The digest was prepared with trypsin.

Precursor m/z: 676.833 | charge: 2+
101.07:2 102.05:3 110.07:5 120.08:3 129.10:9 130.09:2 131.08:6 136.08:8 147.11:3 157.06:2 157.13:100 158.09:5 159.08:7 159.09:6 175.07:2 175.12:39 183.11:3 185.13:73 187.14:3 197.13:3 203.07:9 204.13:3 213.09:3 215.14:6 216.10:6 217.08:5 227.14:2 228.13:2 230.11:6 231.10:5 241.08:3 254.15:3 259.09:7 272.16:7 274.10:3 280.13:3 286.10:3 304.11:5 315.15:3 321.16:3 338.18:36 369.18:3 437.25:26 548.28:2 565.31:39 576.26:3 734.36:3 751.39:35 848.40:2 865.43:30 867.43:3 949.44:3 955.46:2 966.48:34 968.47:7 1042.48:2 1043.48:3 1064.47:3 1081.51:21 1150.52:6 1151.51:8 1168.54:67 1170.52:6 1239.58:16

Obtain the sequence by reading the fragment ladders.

Given a precursor m/z of 676.833 and a charge of 2+, the neutral mass equals 1351.651 Da.

y ladder, starting at 19.018 for water plus a proton, read from the C-terminus:
y1 175.12: +156.10 = R
y2 338.18: +163.06 = Y
y3 437.25: +99.07 = V
y4 565.31: +128.06 = Q
y5 751.39: +186.08 = W
y6 865.43: +114.04 = N
y7 966.48: +101.05 = T
y8 1081.51: +115.03 = D
y9 1168.54: +87.03 = S
y10 1239.58: +71.04 = A
From the end of the y ladder to the whole peptide (MH+): 113.08 = L/I

b ions, from the N-terminus, starting at a proton (1.007):
b2 185.13: +184.12 = a gap (could be A + L/I, in either order)
b3 272.16: +87.03 = S

The matching sequence is LASDTNWQVYR, which has a calculated mass of 1351.652 Da. Telling L from I takes more than these masses.

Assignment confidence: almost certain, 99%
Peak assignments: 157.13 a2; 185.13 b2; 1168.54 y9; 175.12 y1; 565.31 y4; 338.18 y2; 751.39 y5; 966.48 y7; 865.43 y6; 437.25 y3; 1081.51 y8; 1239.58 y10; 203.07 SD internal; 136.08 Y immonium; 1151.51 y9-NH3; 272.16 b3; 159.08 AS internal; 216.10 TN internal; 159.09 W immonium; 1150.52 y9-H2O; 131.08 AS-CO internal; 217.08 DT internal; 304.11 SDT internal; 158.09 y1-NH3; 369.18 b4-H2O; 1064.47 y8-NH3; 274.10 ASD internal; 949.44 y7-NH3; 254.15 b3-H2O; 576.26 y9-NH3++; 315.15 WQ internal; 321.16 y2-NH3; 734.36 y5-NH3; 286.10 SDT-H2O internal; 175.07 SD-CO internal; 228.13 QV internal; 548.28 y4-NH3; 848.40 y6-NH3; 101.07 Q immonium